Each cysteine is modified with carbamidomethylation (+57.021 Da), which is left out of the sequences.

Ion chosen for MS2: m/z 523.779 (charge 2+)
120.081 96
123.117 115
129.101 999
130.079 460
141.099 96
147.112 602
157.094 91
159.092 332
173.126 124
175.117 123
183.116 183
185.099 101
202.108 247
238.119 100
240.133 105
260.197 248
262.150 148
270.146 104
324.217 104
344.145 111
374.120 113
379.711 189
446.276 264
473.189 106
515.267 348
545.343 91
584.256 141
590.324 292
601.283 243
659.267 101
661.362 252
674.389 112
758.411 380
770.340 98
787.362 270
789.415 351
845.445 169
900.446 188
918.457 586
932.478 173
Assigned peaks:
mz,ion
147.112,y1
260.197,y2
446.276,y3
545.343,y4
674.389,y5
789.415,y6
918.457,y7
601.283,b5
787.362,b6
900.446,b7
129.101,y1-H2O
240.133,b2-H2O
584.256,b5-NH3
770.340,b6-NH3
515.267,parent-NH3++
344.145,internal DEV
374.120,internal EDE
473.189,internal EDEV
159.092,imm W
Peptide call: KEDEVWLK
Confidence: near certain, 99%
Mods: none; Calculated mass: 1045.5444 Da; Bonds covered: 7 of 7; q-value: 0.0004; Source protein: Pappalysin-2 (PAPPA2, Q9BXP8)

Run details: The sample material stems from Homo sapiens. Sample details: material: amniotic fluid. Digested with trypsin. Measurements were performed with Orbitrap Exploris 480 as the instrument.